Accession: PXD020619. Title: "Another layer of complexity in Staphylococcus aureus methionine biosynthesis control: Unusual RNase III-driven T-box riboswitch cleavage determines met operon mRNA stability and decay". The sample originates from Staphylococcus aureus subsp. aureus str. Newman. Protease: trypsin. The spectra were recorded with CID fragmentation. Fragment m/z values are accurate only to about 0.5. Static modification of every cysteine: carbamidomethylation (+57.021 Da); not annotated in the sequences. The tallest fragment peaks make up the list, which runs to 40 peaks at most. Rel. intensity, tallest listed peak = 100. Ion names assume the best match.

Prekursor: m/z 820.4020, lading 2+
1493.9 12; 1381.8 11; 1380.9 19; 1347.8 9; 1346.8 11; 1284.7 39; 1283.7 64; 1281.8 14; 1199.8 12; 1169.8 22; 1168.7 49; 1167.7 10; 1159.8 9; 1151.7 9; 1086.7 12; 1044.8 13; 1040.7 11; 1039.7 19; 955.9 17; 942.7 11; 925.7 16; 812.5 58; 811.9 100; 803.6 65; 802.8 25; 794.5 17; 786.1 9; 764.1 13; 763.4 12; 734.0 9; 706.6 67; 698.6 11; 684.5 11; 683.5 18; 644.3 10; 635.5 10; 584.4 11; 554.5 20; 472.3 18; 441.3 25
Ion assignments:
441.3: y3
472.3: b4
554.5: y4
584.4: b5-NH3
683.5: y5
706.6: y11++
794.5: y6-H2O
811.9: precursor-H2O++
812.5: y6
925.7: y7
1039.7: y8
1040.7: y8 iso1
1086.7: b9
1151.7: y9-NH3
1168.7: y9
1169.8: y9 iso1
1199.8: b10
1283.7: y10
1284.7: y10 iso1
1346.8: b11
1347.8: b11 iso1
1493.9: b12
Best hit: NNKDENLEEIFFK
Est. probability: 0.99
Other candidates: n/a
Mods: none | Theoretical neutral mass: 1638.7890 Da | Precursor mass error: +0.3 ppm | Explained intensity: 69% | Bonds covered: 11 of 12 | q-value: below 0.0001 | Protein match: Lantibiotic immunity protein F (bsaF, A0A0H3K976) | Position in protein: 213-225 | Protein's organism: Staphylococcus aureus | Neutral mass: 1638.789 Da | Residues the ladder does not order: none